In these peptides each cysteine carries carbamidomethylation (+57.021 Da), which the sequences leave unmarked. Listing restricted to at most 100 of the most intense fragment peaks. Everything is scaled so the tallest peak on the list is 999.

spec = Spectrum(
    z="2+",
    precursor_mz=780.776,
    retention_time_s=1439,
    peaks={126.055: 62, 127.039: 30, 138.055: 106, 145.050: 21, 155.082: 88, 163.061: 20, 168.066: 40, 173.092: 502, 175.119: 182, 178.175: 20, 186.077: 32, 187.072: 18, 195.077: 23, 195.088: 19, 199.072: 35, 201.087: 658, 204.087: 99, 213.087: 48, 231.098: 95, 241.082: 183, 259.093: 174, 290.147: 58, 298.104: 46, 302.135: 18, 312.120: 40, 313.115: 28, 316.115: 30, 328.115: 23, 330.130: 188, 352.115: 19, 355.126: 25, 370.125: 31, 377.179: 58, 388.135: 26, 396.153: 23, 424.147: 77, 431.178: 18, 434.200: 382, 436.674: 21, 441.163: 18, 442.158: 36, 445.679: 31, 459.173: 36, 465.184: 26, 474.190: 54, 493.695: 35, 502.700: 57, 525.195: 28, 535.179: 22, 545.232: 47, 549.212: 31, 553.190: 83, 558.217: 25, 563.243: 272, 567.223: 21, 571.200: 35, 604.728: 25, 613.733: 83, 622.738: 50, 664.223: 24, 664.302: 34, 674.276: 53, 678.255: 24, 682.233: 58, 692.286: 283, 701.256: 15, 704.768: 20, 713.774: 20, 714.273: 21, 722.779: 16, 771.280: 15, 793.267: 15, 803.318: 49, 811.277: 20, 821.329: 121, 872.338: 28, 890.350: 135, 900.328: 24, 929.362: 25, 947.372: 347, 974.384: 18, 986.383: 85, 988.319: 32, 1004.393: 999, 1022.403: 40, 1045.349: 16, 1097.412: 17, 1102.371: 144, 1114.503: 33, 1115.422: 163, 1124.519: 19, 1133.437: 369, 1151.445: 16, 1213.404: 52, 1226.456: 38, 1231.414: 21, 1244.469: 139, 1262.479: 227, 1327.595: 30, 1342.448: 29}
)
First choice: AEEEGGS[+79.9663]EEEGSDR
Confidence in the match: almost certain, 99%
Chemical formula: C55H86N17O34P
Monoisotopic mass: 1559.5261 Da
Bond coverage: 12 of 13
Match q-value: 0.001
From protein: Neurofilament medium polypeptide (Nefm, P08553)
Protein positions: 709-722
Precursor neutral mass: 1559.537 Da
Order not fixed by the main ion series: A1-E2
Annotation: 1004.393 = y10-H3PO4, 201.087 = b2, 173.092 = a2, 434.200 = y4, 1133.437 = y11-H3PO4, 947.372 = y9-H3PO4, 692.286 = y6, 563.243 = y5, 1262.479 = y12-H3PO4, 330.130 = b3, 241.082 = internal EE-H2O, 175.119 = y1, 259.093 = internal EE, 1102.371 = y10, 890.350 = y8-H3PO4, 821.329 = y7, 231.098 = internal EE-CO, 377.179 = y3, 290.147 = y2, 502.700 = y10-H3PO4++, 474.190 = y9-H3PO4++, 674.276 = y6-H2O, 1213.404 = y11-H2O, 803.318 = y7-H2O, 545.232 = y5-H2O, 298.104 = internal EEG-H2O, 312.120 = b3-H2O, 459.173 = b4, 988.319 = y8, 445.679 = y8-H3PO4++, 370.125 = internal EEE-H2O, 316.115 = internal EEG, 1342.448 = y12-H2O, 388.135 = internal EEE, 900.328 = b9-H3PO4, 567.223 = y11-H3PO4++, 1231.414 = y11, 431.178 = a4, 187.072 = internal EG, 302.135 = a3, 441.163 = b4-H2O, 1045.349 = y9, 771.280 = b8-H3PO4

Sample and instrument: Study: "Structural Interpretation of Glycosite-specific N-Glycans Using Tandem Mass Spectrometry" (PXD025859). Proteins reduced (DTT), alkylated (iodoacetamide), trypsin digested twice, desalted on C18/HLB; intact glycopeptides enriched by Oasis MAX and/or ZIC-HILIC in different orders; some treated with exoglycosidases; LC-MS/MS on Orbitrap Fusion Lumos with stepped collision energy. Conditions of this sample: organism: Mus musculus; material: brain; treatment: untreated; extract: MAX glycopeptide enrichment. Peptides were generated by digestion with trypsin. Instrument: Orbitrap Fusion Lumos, HCD.